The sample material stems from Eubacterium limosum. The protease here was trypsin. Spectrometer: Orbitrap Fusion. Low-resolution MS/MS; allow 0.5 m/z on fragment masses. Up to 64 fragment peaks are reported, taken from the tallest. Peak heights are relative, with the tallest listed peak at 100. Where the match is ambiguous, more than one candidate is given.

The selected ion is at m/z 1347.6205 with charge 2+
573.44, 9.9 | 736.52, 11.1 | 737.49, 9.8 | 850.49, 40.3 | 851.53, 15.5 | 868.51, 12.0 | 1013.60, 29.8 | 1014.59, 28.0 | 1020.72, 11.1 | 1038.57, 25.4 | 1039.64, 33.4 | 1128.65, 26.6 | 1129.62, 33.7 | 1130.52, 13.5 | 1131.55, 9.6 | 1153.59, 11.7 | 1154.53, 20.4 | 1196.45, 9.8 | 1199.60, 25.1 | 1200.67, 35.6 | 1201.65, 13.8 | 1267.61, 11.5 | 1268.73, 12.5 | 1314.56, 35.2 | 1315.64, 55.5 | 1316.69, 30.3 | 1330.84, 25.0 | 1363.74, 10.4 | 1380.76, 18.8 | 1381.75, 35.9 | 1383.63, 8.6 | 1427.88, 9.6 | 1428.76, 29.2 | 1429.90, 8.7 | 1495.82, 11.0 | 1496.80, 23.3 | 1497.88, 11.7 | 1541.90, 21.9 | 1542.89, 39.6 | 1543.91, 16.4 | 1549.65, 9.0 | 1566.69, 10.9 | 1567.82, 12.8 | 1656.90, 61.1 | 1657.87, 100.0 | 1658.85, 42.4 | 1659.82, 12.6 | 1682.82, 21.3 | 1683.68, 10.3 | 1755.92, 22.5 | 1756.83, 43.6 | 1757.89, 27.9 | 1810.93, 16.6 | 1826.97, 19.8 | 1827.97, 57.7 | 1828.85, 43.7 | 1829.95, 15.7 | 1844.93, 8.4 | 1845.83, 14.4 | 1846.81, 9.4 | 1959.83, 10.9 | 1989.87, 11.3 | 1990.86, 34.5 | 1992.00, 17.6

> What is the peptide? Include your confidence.
FSAEAAQYAVDNLDADYNYNALQK (confidence 0.99)

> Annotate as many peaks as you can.
y5 573.44
y6 736.52
y7 850.49
y7 13C 851.53
b8 868.51
y8 1013.60
b10 1038.57
y9 1128.65
b11 1153.59
y10 1199.60
b12 1267.61
y11 1314.56
b13-NH3 1363.74
b13 1380.76
y12 1427.88
b14 1495.82
y13 1541.90
b15-NH3 1549.65
b15 1566.69
b15 13C 1567.82
y14 1656.90
y15 1755.92
y16 1826.97
b17 1844.93
y17 1989.87

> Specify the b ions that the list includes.
b8, b10, b11, b12, b13, b14, b15 and b17.

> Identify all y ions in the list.
y5, y6, y7, y8, y9, y10, y11, y12, y13, y14, y15, y16 and y17.

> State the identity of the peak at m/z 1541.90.
The annotation at m/z 1541.90 is y13, which stands for the last 13 residues (NLDADYNYNALQK), charge 1+.